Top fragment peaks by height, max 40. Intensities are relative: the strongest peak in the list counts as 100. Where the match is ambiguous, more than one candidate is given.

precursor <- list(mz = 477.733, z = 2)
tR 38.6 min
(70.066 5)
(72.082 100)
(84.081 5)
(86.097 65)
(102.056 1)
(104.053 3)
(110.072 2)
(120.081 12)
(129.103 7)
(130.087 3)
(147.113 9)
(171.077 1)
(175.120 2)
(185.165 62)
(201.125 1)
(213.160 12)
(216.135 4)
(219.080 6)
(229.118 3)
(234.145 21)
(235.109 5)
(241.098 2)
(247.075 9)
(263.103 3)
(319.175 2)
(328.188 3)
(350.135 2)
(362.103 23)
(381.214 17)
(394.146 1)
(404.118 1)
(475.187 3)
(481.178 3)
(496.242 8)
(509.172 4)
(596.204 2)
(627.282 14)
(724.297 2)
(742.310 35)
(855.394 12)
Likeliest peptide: VLDMDFSK [99%]
Molecular formula: C42H67N9O14S
Calculated monoisotopic mass: 953.4528 Da
Explained intensity: 96%
Bond coverage: 7 of 7
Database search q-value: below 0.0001
Source protein: Very-long-chain 3-oxoacyl-CoA reductase (FUG_LOCUS18774, A0A2H3GMC4)
Position in protein: 113-120
Precursor neutral mass: 953.451 Da
Order not fixed by the main ion series: none
Assignments:
  72.082 imm V
  84.081 imm K-NH3
  86.097 imm L/I
  104.053 imm M
  120.081 imm F
  129.103 y_1-H2O
  130.087 y_1-NH3
  147.113 y_1
  185.165 a_2
  201.125 LD-CO internal
  213.160 b_2
  216.135 y_2-H2O
  219.080 DM-CO internal
  229.118 LD internal
  234.145 y_2
  235.109 FS internal
  247.075 DM internal
  263.103 DF internal
  328.188 b_3
  350.135 DFS internal
  362.103 DMD internal
  381.214 y_3
  394.146 MDF internal
  475.187 LDMD internal
  481.178 MDFS internal
  496.242 y_4
  509.172 DMDF internal
  627.282 y_5
  724.297 y_6-H2O
  742.310 y_6
  855.394 y_7

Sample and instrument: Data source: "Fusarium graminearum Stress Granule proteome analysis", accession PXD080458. The sample comes from Fusarium graminearum. The protease here was trypsin. Mass spectrometer: Q Exactive.